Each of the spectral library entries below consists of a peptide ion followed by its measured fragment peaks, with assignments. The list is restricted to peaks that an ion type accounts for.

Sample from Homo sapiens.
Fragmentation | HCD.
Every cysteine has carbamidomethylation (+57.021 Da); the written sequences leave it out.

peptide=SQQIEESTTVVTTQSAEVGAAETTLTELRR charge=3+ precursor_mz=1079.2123
242.15;57 int. QI
327.13;120 b3-NH3
344.16;520 b3
353.18;43 int. QIE-H2O
371.19;42 int. QIE
457.24;189 b4
500.24;35 int. QIEE
586.29;51 b5
659.36;43 y12^2
708.89;38 y13^2
808.93;44 y15^2
852.44;46 y16^2
916.48;43 y17^2
967.01;118 y18^2
1017.54;271 y19^2
1067.06;434 y20^2
1116.60;284 y21^2
1167.12;324 y22^2
1217.65;304 y23^2
1261.16;586 y24^2
1317.17;127 y25-NH3^2
1325.68;588 y25^2
1381.20;163 y26-H2O^2
1390.21;1000 y26^2
1446.74;440 y27^2
1502.28;167 y28-NH3^2
1510.76;117 y28^2
1511.27;248 y28^2 isotope
Match confidence: confident

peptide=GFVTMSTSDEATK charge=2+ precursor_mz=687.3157
120.08;166 imm(F)
129.10;60 y1-H2O
147.11;51 y1
173.13;86 int. VT-CO
177.10;483 a2
183.11;55 int. VT-H2O
201.12;192 int. VT
205.10;688 b2
233.09;60 int. TM
248.16;69 y2
304.16;257 b3
319.20;102 y3
387.20;181 b4-H2O
405.21;212 b4
448.24;129 y4
518.24;90 b5-H2O
526.73;31 y10-H2O^2
536.25;37 b5
563.27;77 y5
576.27;36 y11-H2O^2
650.30;187 y6
678.31;64 parent-H2O^2
733.33;15 y7-H2O
751.35;282 y7
820.37;63 y8-H2O
838.38;1000 y8
951.40;42 y9-H2O
969.42;576 y9
1052.46;73 y10-H2O
1070.46;941 y10
1169.53;114 y11
Match confidence: confident

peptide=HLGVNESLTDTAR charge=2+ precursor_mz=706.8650
110.07;882 imm(H)
112.09;15 imm(R-NH3)
145.10;13 int. TA-CO
158.09;28 y1-NH3
171.11;23 int. LG
173.09;13 int. TA
175.12;169 y1
216.10;12 int. NE-CO
217.08;13 int. ES
223.16;924 a2
226.08;14 int. NE-H2O
229.13;21 y2-NH3
244.09;31 int. NE
246.16;32 y2
251.15;1000 b2
290.16;160 b3-H2O
308.17;117 b3
330.18;14 y3-NH3
347.21;322 y3
379.25;66 a4
407.24;88 b4
462.23;37 y4
504.26;18 b5-NH3
521.29;34 b5
563.28;51 y5
638.33;13 y12^2
650.33;31 b6
676.37;52 y6
697.86;141 parent-H2O^2
737.36;19 b7
763.40;165 y7
874.43;17 y8-H2O
892.44;70 y8
988.47;11 y9-H2O
989.46;30 y9-NH3
1006.49;225 y9
1066.53;40 b10
1105.56;63 y10
1144.56;28 y11-H2O
1162.58;798 y11
1258.64;11 y12-NH3
1275.66;190 y12
Match confidence: confident

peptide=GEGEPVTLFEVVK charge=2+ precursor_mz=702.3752
102.06;125 imm(E)
120.08;189 imm(F)
129.10;127 y1-H2O
130.09;71 y1-NH3
147.11;145 y1
159.08;333 a2
169.13;341 int. PV-CO
183.11;45 int. VT-H2O
187.07;931 b2
197.13;299 int. PV
201.12;124 int. VT
226.08;51 b3-H2O
229.12;144 int. EV
244.09;471 b3
246.18;68 y2
280.17;43 int. PVT-H2O
298.18;83 int. PVT
345.14;189 a4
345.25;53 y3
355.13;110 b4-H2O
373.14;159 b4
411.26;60 int. PVTL
474.29;80 y4
507.30;53 y9-H2O^2
516.31;294 y9^2
621.36;147 y5
687.37;172 int. PVTLFE
734.44;110 y6
835.49;433 y7
934.56;127 y8
1031.61;1000 y9
1217.68;82 y11
Match confidence: confident